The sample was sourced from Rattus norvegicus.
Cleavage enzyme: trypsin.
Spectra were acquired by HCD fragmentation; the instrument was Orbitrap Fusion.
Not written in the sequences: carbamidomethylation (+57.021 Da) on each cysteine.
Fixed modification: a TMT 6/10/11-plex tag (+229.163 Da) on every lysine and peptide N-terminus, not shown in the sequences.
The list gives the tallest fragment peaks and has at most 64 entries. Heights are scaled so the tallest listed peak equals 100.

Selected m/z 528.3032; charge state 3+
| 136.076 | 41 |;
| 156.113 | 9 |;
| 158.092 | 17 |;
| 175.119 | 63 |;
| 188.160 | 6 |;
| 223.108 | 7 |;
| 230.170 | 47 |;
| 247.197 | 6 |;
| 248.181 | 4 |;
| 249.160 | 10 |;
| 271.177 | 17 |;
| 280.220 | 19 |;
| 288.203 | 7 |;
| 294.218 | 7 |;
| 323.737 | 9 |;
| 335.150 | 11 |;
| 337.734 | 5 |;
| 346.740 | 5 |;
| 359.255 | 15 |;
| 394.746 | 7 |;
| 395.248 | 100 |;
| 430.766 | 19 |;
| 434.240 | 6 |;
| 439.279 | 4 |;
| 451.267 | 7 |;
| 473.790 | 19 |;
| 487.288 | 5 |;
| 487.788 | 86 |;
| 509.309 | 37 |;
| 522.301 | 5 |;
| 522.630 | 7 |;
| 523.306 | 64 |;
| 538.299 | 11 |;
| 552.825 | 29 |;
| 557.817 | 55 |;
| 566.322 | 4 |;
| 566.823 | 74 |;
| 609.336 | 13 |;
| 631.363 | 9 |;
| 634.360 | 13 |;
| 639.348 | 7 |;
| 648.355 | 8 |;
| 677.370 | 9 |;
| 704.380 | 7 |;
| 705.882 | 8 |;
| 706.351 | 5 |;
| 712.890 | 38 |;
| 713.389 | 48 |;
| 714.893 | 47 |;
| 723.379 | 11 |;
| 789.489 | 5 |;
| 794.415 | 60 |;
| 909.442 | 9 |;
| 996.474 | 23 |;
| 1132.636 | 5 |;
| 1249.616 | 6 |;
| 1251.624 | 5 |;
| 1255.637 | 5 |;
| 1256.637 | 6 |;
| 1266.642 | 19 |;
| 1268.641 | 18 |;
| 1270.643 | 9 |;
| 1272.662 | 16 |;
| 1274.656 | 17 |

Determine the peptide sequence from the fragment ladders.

For precursor m/z 528.3032 and charge 3+: neutral mass 1581.888 Da.

Beginning at water plus a proton (19.018), read the y ions from the C-terminus:
y1 175.119: +156.101 = R
y2 288.203: +113.084 = L/I
y3 451.267: +163.064 = Y
y4 538.299: +87.032 = S
y5 609.336: +71.037 = A
y6 723.379: +114.043 = N
y7 794.415: +71.036 = A
y8 909.442: +115.027 = D
y9 996.474: +87.032 = S
The last y ion falls 586.42 short of MH+, which corresponds to K(+229.16) with the terminal +229.16

Take a proton (1.007) as the start and read the b series from the N-terminus:
b ion 789.489: +788.482 = residues not identified by this step
b ion 1132.636: +343.147 = residues not identified by this step
From the end of the b ladder to the whole peptide (MH+, less water): 432.25 = residues not identified by this step

The matched peptide reads KSDANASYLR and has a calculated mass of 1581.888 Da. Telling L from I takes more than these masses.

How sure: almost certain
Annotated peaks: y1 175.119 | y2 288.203 | y3 451.267 | y4 538.299 | y5 609.336 | y6 723.379 | y7 794.415 | y8 909.442 | y9 996.474 | b1++ 294.218 | b2++ 337.734 | b3 789.489 | b3++ 395.248 | b4++ 430.766 | b5++ 487.788 | b6++ 523.306 | b7 1132.636 | b7++ 566.823 | b8++ 648.355 | y1-NH3 158.092 | y2-NH3 271.177 | y3-NH3 434.240 | y6-NH3 706.351 | b7-H2O++ 557.817 | b8-H2O++ 639.348 | prec-H2O+++ 522.301 | prec-NH3+++ 522.630 | immonium Y 136.076 | tag ion 230.170